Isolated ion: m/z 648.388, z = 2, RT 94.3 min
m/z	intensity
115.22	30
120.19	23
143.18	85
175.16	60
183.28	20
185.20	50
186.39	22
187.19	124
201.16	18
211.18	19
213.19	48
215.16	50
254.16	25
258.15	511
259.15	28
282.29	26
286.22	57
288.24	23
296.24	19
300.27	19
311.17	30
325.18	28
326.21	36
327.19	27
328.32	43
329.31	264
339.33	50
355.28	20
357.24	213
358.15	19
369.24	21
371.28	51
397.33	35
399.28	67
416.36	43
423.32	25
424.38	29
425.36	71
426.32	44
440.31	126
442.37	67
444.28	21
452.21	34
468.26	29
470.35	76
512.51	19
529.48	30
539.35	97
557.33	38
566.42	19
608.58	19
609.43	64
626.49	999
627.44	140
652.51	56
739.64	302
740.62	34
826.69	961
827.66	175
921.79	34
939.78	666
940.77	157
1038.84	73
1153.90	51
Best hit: AADVLSLPLGAIR
P(correct): 99%
Modified residues: none
Organism: Deinococcus radiodurans
Stretches of unproven order: G10-A11
Peak assignments: y1 175.16, y2 288.24, y4 416.36, y5 529.48, y6 626.49, y7 739.64, y8 826.69, y9 939.78, y10 1038.84, y11 1153.90, b2 143.18, b3 258.15, b4 357.24, b5 470.35, b6 557.33, y4-17 399.28, y6-17 609.43, y9-18 921.79, b4-18 339.33, b5-18 452.21, b6-18 539.35, b7-18 652.51, a2 115.22, a4 329.31, a5 442.37, b4+i 358.15, y6+i 627.44, y7+i 740.62, y8+i 827.66, y9+i 940.77

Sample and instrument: The digesting enzyme was trypsin. Fragmentation type: HCD. MS2 resolution: low (0.5 m/z tolerance).